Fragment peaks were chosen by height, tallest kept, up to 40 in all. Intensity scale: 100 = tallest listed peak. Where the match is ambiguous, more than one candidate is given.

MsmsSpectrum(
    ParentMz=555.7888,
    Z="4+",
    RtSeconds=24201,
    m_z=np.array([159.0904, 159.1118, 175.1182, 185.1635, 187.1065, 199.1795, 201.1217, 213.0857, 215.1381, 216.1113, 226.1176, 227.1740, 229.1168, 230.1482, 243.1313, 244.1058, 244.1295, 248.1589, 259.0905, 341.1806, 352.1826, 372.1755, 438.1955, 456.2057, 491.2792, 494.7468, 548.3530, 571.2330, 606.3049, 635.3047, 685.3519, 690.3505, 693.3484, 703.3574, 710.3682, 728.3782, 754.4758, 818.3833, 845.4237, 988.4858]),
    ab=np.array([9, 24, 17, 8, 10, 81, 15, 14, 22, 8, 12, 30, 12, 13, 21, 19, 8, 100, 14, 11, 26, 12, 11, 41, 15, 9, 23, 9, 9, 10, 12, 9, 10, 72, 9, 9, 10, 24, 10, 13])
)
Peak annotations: y2 +TK at 248.1589 | y4 +KD at 491.2792 | y5 +D at 606.3049 | y6 +P at 703.3574 | y6(2+) at 352.1826 | y7 +D at 818.3833 | y9 +GI at 988.4858 | y9(2+) at 494.7468 | b2 +IL at 227.1740 | y2-H2O at 230.1482 | y6-H2O at 685.3519 | a2 at 199.1795 | internal DL-CO at 201.1217 | internal DP at 213.0857 | internal LE-CO at 215.1381 | internal DL at 229.1168 | internal LE at 243.1313 | internal KD at 244.1295 | internal EE at 259.0905 | internal PDK at 341.1806 | internal LEE at 372.1755 | internal DPDK at 456.2057
Rank 1: ILEELKDLYDGIDPDKDTK - 0.90
Mods: none | Elemental formula: C98H158N22O36 | Monoisotopic mass: 2219.1209 Da | Error: +2.3 ppm | Bonds covered: 7 of 18 | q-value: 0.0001 | Protein: Transmembrane protein 143 (TRIADDRAFT_55781, B3RVU7) | Precursor neutral mass: 2219.126 Da | Residues whose order the peaks leave open: E3-D10, G11-I12, K16-D17, T18-K19

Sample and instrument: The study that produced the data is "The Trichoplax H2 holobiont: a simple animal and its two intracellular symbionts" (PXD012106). Species of origin: Trichoplax sp. H2. Sample conditions: material: whole animals. Digestion enzyme: trypsin. Instrument: Q Exactive (fragmentation by HCD).